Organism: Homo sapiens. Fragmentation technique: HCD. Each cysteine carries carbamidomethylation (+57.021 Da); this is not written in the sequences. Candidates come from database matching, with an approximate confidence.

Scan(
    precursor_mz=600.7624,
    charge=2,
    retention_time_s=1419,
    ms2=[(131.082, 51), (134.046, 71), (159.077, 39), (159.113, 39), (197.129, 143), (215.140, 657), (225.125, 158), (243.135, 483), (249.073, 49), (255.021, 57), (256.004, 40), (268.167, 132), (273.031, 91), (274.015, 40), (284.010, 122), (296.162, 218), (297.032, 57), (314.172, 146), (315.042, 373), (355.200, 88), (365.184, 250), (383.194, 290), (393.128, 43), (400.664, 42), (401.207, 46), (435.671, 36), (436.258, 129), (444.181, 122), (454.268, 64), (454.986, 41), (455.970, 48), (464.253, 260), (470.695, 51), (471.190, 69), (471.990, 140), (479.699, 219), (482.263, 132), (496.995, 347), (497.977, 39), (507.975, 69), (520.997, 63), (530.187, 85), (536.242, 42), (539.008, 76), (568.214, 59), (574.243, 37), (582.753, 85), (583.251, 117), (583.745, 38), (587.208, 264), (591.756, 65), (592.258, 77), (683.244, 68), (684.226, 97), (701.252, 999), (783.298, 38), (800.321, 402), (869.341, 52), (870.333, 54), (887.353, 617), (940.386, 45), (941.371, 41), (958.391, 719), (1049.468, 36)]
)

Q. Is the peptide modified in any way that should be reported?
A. No, none.

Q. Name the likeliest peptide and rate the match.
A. ELASVNGHSGDD
Conf.: very strong

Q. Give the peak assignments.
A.
131.082 internal-AS-CO
134.046 y1
159.077 internal-AS
215.140 a2
225.125 b2-H2O
243.135 b2
249.073 y2
296.162 b3-H2O
314.172 b3
383.194 b4-H2O
393.128 y4
400.664 y8^2
401.207 b4
435.671 y9-NH3^2
444.181 y9^2
470.695 y10-H2O^2
471.190 y10-NH3^2
479.699 y10^2
482.263 b5-H2O
530.187 y5
536.242 y11^2
587.208 y6
591.756 prec-H2O^2
592.258 prec-H2O^2 M+1
683.244 y7-H2O
684.226 y7-NH3
701.252 y7
783.298 y8-NH3
800.321 y8
869.341 y9-H2O
870.333 y9-NH3
887.353 y9
940.386 y10-H2O
941.371 y10-NH3
958.391 y10
1049.468 b11-H2O

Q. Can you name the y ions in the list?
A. y1, y2, y4, y5, y6, y7, y8, y9, y10 and y11.

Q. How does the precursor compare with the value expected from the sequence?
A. The calculated m/z comes out at 600.7600, for an error of +4.0 ppm.